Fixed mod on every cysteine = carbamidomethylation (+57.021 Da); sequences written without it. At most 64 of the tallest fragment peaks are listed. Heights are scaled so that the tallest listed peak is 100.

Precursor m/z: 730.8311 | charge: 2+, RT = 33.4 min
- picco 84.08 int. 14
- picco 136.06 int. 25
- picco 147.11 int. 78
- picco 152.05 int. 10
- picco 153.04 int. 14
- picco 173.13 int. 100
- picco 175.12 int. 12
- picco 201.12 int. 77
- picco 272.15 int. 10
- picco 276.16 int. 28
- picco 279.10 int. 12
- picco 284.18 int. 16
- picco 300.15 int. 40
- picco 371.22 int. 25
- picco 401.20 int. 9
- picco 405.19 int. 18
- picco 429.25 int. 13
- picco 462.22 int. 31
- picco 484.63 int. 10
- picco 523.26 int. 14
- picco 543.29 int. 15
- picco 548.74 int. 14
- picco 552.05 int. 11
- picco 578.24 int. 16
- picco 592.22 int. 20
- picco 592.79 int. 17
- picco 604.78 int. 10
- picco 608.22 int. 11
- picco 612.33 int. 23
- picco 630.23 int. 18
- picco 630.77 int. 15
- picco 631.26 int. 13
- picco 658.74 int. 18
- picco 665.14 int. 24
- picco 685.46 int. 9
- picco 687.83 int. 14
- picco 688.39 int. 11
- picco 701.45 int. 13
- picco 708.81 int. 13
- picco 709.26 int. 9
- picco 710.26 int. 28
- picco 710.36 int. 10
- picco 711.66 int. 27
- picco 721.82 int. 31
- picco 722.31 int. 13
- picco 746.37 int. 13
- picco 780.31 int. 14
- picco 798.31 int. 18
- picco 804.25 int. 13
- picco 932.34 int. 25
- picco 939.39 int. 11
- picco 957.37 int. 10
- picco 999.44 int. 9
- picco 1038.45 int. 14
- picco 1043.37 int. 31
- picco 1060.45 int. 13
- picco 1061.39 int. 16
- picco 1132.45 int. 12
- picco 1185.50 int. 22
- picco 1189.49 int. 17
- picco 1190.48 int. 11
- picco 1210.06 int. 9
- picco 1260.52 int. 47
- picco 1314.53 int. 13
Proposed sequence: TVAEVYGAADGEEK with a sodium ion in place of a proton (+21.982 Da); the site is not settled
Match probability: 0.90
From protein: Catalase-peroxidase (perA, I3R5Q4)
Taxon: Haloferax mediterranei
Peak assignments:
147.11  y1
173.13  a2
201.12  b2
276.16  y2
300.15  internal VAE
401.20  b4
462.22  y4
630.77  y12^2
721.82  prec-H2O^2
722.31  prec-NH3^2
780.31  y8-H2O
798.31  y8
999.44  b10
1038.45  b11-H2O
1060.45  y10
1185.50  b12
1189.49  y11
1260.52  y12
1314.53  b13

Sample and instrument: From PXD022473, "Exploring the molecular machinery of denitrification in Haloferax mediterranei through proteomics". Species sampled: Haloferax mediterranei ATCC 33500. Recorded for this sample: strain: R-4 (ATCC 33500); material: membrane fraction (detergent micelles); genotype: wild type; treatment: anaerobic with 50 mM nitrate (denitrifying); time: 6 days anaerobic incubation; medium: 20% salt water with 0.5% yeast extract; extract: Triton X-100 solubilised membrane proteins; method: reversed-phase peptide LC, positive ESI QTOF, Auto MS/MS. Proteolytic enzyme: trypsin. Fragmentation was done with CID.